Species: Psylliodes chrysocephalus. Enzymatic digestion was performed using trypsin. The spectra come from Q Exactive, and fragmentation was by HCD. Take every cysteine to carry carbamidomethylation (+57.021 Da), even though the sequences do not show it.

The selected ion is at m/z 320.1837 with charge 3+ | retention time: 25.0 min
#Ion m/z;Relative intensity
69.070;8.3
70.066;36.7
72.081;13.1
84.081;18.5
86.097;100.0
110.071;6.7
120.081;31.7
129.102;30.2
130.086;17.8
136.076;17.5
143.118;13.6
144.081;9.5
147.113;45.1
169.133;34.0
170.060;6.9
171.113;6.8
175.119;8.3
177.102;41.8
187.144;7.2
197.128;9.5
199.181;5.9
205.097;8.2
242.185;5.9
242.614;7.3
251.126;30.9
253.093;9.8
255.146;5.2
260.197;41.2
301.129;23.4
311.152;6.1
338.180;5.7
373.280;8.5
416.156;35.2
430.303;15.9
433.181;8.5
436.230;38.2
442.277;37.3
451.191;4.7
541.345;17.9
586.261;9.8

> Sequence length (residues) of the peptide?
It has 8 residues.

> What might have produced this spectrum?
#1 YHDIGLLK (firm, 99%)

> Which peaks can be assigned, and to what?
84.081 (K-NH3 immonium); 86.097 (L/I immonium); 110.071 (H immonium); 129.102 (y1-H2O); 130.086 (y1-NH3); 136.076 (Y immonium); 143.118 (internal-IG-CO); 147.113 (y1); 171.113 (internal-IG); 187.144 (y3^2); 242.185 (y2-H2O); 253.093 (internal-HD); 260.197 (y2); 301.129 (b2); 373.280 (y3); 416.156 (b3); 430.303 (y4); 586.261 (b5)

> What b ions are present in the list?
b2, b3 and b5.

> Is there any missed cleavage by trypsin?
None.

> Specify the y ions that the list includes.
y1, y2, y3 and y4.

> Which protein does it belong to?
Serine protease snake-like (PSYICH_LOCUS2599, A0A9P0CD42), residues 247 to 254; it is shared, with other genes numbering 1.